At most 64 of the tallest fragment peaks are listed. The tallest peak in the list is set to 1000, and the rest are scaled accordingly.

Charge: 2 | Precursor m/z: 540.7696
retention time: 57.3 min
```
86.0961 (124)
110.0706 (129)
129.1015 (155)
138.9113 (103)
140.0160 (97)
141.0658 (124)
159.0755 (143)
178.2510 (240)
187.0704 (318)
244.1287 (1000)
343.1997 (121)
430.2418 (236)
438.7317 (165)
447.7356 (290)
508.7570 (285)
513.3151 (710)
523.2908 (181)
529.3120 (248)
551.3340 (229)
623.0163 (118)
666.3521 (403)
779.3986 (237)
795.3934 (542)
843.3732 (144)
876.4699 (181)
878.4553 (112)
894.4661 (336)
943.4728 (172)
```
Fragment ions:
y6	795.3934
y5	666.3521
y7	894.4661
b2	187.0704
y7²⁺	447.7356
y4	551.3340
y7-H2O²⁺	438.7317
a2	159.0755
Putative peptide: GEVEDFTKR (0.99)
Chemical formula: C46H73N13O17
Theoretical neutral mass: 1079.5247 Da
Error: -0.1 ppm
Intensity explained: 34%
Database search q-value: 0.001
Order taken from the database: G1-E2, F6-R9

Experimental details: The sample: organism: Saccharomyces cerevisiae. Protease: trypsin. For these spectra the fragmentation method was HCD.